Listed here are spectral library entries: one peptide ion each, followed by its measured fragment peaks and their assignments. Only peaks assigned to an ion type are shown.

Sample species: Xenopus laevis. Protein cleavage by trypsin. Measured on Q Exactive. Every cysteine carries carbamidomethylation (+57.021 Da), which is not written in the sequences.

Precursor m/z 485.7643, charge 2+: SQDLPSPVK
72.082 (26) immonium V; 86.097 (67) immonium L/I; 101.071 (23) immonium Q; 129.102 (41) y1-H2O; 130.086 (10) y1-NH3;
147.113 (33) y1; 185.093 (4) internal PS; 188.103 (4) a2; 197.128 (4) internal PV; 198.088 (10) b2-H2O;
199.071 (23) b2-NH3; 216.098 (99) b2; 244.092 (4) internal QD; 314.098 (31) b3-NH3; 331.125 (70) b3;
343.234 (55) y3; 381.213 (10) internal PSPV; 430.265 (15) y4; 433.242 (6) y8-H2O++; 509.308 (10) y5-H2O;
527.319 (99) y5; 640.402 (32) y6; 737.412 (5) y7-H2O; 755.429 (100) y7; 866.462 (21) y8-NH3
Confidence: 0.99

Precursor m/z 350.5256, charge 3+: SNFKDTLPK
74.061 (3) y1++; 84.081 (42) immonium K-NH3; 86.097 (100) immonium L/I; 87.056 (4) immonium N; 88.040 (2) immonium D;
120.081 (30) immonium F; 122.587 (3) y2++; 129.102 (61) y1-H2O; 130.087 (10) y1-NH3; 147.113 (27) y1;
185.056 (8) b2-NH3; 202.082 (14) b2; 226.155 (19) y2-H2O; 244.165 (95) y2; 276.172 (3) internal FK;
342.701 (3) y6-NH3++; 357.250 (4) y3; 424.747 (15) y7++; 458.296 (3) y4; 473.257 (7) y8-NH3++;
481.770 (3) y8++; 573.327 (13) y5; 676.296 (11) b6-NH3; 693.316 (7) b6; 701.413 (8) y6
Confidence: 0.99